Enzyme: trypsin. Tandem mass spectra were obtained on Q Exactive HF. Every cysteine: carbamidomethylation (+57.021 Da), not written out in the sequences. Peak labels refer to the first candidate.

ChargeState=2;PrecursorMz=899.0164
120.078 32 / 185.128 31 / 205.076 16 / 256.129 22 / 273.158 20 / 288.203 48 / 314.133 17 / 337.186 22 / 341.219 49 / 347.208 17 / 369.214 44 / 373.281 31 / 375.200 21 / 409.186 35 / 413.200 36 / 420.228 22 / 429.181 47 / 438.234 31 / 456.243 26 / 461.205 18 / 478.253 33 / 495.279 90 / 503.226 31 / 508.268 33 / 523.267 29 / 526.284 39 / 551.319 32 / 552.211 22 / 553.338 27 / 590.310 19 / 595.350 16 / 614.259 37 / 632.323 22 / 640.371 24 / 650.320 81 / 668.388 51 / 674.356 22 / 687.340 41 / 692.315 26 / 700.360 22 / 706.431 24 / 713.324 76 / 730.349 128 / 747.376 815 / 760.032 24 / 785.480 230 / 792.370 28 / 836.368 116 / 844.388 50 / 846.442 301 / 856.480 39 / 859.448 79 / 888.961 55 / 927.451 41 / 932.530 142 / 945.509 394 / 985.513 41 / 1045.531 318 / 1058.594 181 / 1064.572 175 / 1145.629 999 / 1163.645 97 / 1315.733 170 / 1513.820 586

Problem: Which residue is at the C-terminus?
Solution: Arginine (R).

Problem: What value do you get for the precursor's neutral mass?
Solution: Result 1796.018 Da; calc: (m/z − 1.00728) × 2.

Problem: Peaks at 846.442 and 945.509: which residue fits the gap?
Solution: The spacing of 99.067 matches valine (V), whose residue mass is 99.068.

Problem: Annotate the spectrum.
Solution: y6 at 650.320, y7 at 747.376, y8 at 846.442, y9 at 945.509, y10 at 1058.594, y11 at 1145.629, y13 at 1315.733, y15 at 1513.820, b2 at 185.128, y7-NH3 at 730.349, int(PTG) at 256.129, int(PTGI) at 369.214, int(PTGIS) at 456.243

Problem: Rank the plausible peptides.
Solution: AIVPTGISIVVPPGTYGR
ID confidence: 0.99

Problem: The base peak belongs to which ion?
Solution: The peak at m/z 1145.629 is y11: the last 11 residues (SIVVPPGTYGR), charge 1+.

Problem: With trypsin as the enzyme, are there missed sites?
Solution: Zero.